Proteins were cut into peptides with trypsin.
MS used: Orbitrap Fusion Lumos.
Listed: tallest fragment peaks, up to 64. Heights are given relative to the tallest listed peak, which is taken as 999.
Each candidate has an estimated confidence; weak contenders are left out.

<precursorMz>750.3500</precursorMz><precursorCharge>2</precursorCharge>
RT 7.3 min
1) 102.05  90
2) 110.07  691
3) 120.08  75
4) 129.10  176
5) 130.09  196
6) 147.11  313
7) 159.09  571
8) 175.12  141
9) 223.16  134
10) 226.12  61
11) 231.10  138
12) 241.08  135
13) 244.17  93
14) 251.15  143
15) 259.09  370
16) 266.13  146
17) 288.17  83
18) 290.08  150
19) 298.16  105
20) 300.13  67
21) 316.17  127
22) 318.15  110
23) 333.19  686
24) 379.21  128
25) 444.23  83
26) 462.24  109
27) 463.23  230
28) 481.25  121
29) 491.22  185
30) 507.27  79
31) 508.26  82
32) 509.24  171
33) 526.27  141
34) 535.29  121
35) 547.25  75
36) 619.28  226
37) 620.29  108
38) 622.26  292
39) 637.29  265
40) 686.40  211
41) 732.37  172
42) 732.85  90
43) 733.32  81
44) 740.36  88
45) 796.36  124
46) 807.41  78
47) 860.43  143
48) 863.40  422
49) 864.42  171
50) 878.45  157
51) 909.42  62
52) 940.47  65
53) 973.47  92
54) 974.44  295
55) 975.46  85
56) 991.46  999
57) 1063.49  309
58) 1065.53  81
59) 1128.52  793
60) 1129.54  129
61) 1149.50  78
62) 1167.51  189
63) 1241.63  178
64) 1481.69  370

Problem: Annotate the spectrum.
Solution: 991.46 (y7), 1128.52 (y8), 110.07 (H immonium), 333.19 (y2), 159.09 (W immonium), 863.40 (y6), 259.09 (b2), 147.11 (y1), 974.44 (y7-NH3), 622.26 (y4), 637.29 (b5), 619.28 (b5-H2O), 130.09 (y1-NH3), 1167.51 (b9), 491.22 (b4-H2O), 129.10 (y1-H2O), 732.37 (b6-H2O), 509.24 (b4), 878.45 (b7), 290.08 (internal C(+57.02)E), 266.13 (internal HQ), 860.43 (b7-H2O), 251.15 (internal LH), 231.10 (a2), 241.08 (b2-H2O), 223.16 (internal LH-CO), 316.17 (y2-NH3), 462.24 (y3), 973.47 (y7-H2O), 102.05 (a1), 444.23 (y3-H2O), 1149.50 (b9-H2O)

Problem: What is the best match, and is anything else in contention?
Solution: EELHQLQC(+57.02)EWK (confidence 99%)

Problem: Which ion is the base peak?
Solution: mz=991.46; ion=y7; description=the last 7 residues (QLQCEWK), charge 1+

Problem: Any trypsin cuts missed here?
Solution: Zero.